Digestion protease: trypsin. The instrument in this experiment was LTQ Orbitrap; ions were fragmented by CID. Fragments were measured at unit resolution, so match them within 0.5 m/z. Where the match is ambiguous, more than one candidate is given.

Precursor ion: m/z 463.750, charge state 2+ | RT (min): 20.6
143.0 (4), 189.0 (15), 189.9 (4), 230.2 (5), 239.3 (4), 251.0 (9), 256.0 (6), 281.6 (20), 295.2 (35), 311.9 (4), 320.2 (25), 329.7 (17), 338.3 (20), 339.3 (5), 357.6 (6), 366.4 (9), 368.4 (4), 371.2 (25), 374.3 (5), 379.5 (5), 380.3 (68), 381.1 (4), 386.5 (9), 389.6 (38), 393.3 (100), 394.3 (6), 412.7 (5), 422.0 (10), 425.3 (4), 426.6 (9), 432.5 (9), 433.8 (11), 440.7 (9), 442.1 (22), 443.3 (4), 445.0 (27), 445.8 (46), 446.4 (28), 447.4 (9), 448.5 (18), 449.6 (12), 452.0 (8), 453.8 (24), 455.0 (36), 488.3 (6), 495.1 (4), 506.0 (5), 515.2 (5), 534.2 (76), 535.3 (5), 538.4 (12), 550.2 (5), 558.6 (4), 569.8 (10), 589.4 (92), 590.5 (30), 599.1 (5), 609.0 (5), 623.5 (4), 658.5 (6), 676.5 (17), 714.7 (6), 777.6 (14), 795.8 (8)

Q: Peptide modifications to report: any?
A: Modifications to report: none.

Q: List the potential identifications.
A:
#1 RVHPVSTM | 0.95

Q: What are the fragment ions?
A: 239.3 b2-NH3; 251.0 y2; 295.2 b5++; 320.2 y3-H2O; 338.3 y3; 393.3 b3; 394.3 b3 13C; 455.0 precursor-H2O++; 534.2 y5; 535.3 y5 13C; 589.4 b5; 590.5 b5 13C; 658.5 b6-H2O; 676.5 b6; 777.6 b7

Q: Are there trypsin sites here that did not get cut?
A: After R1; 1 in total.

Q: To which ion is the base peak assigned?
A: Peak at m/z 393.3, assigned b3: the first 3 residues (RVH), charge 1+.

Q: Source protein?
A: L-lactate dehydrogenase C chain (LDHC, P07864), residues 269 to 276; the same sequence is also encoded elsewhere (other genes: 1).